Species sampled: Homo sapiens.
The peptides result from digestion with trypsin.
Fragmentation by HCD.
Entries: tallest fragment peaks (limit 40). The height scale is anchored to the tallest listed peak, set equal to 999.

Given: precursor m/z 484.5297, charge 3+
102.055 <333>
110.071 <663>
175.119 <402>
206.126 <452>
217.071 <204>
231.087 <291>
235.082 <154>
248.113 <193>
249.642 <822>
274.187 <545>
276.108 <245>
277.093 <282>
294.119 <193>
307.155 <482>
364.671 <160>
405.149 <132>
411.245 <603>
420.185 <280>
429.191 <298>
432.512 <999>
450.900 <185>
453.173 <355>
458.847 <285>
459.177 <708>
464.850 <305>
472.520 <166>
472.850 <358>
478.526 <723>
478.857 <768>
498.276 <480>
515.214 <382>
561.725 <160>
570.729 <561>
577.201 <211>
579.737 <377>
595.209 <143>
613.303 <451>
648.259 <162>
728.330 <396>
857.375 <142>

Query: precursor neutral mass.
The value is 1450.567 Da, the product of (m/z − 1.00728) and 3.

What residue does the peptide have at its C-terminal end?
R, that is, arginine.

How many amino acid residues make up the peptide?
It contains 12 residues.

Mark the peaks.
102.06 immonium E
110.07 immonium H
175.12 y1
206.13 y3^2+
249.64 y4^2+
274.19 y2
276.11 b2-H2O
277.09 b2-NH3
294.12 b2
307.16 y5^2+
364.67 y6^2+
405.15 b3-H2O
411.25 y3
420.19 y7-H2O^2+
429.19 y7^2+
432.51 y11^3+
478.53 p-H2O^3+
478.86 p-NH3^3+
498.28 y4
515.21 y9^2+
570.73 y10-H2O^2+
577.20 b5-H2O
579.74 y10^2+
595.21 b5
613.30 y5
648.26 y11^2+
728.33 y6
857.38 y7

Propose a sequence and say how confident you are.
(+42.01)-NHEGDEDDSHVR
Estimated probability: 0.99